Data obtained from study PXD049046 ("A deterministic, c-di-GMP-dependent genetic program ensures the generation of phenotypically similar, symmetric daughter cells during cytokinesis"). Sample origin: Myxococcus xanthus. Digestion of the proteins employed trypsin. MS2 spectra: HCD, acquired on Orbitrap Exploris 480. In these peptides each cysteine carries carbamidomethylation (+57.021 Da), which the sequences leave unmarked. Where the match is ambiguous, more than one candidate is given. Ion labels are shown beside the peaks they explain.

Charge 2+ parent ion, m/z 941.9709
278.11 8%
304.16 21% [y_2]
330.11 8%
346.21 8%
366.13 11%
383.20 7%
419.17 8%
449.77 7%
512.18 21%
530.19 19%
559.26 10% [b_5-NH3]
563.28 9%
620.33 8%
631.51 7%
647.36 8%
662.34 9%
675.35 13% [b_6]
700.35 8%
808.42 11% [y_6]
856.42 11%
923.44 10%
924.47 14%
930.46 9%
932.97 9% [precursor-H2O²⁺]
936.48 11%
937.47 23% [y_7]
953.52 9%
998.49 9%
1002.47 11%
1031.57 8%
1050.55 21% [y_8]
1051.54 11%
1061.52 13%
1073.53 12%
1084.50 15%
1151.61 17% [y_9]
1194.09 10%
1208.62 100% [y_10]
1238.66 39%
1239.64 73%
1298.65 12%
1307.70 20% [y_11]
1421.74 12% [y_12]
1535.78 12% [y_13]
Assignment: LAYNNVGTIEYLLDER (probable, 90%)
Modified residues: none; Molecular formula: C84H131N21O28; Monoisotopic mass: 1881.9472 Da; Error: -10.6 ppm; Intensity explained: 39%; Backbone bonds with an ion: 9 of 15; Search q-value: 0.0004; Order not shown by the fragments: L1-Y3, Y11-D14, E15-R16